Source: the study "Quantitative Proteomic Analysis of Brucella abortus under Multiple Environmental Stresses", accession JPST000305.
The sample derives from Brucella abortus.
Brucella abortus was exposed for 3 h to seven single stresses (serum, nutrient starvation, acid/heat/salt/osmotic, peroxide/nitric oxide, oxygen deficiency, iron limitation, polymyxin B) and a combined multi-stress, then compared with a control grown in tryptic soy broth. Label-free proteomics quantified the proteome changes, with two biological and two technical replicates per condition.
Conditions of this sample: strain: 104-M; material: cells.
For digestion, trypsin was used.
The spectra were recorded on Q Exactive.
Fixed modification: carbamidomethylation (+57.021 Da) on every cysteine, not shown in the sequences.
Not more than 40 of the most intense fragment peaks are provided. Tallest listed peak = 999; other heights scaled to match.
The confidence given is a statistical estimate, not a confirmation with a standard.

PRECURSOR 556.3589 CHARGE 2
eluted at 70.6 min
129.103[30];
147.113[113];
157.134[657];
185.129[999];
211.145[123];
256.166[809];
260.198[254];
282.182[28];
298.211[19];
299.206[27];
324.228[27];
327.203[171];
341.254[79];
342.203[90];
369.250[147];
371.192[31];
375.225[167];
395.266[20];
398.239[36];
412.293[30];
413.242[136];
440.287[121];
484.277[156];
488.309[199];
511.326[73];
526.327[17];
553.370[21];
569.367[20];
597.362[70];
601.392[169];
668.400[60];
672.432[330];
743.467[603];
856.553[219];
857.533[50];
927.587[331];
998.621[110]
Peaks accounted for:
y1 +K: 147.113
y2 +I: 260.198
y3 +D: 375.225
y4 +I: 488.309
y5 +L: 601.392
y6 +A: 672.432
y7 +A: 743.467
y8 +L: 856.553
y9 +A: 927.587
y10 +A: 998.621
b2 +LA: 185.129
b3 +A: 256.166
b4 +L: 369.250
b5 +A: 440.287
b6 +A: 511.326
y1-H2O: 129.103
a2: 157.134
a4: 341.254
a5: 412.293
internal-ALI: 298.211
internal-AALA: 327.203
internal-LID: 342.203
internal-ALID: 413.242
Best match: LAALAALIDIK [0.99]
Modified residues: none | Molecular formula: C52H94N12O14 | Theoretical neutral mass: 1110.7012 Da | Matched intensity: 90% | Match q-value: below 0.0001 | Protein: Parvulin-like PPIase (BruAb1_1919, Q57AV6) | Taxon: Brucella abortus | Precursor neutral mass: 1110.703 Da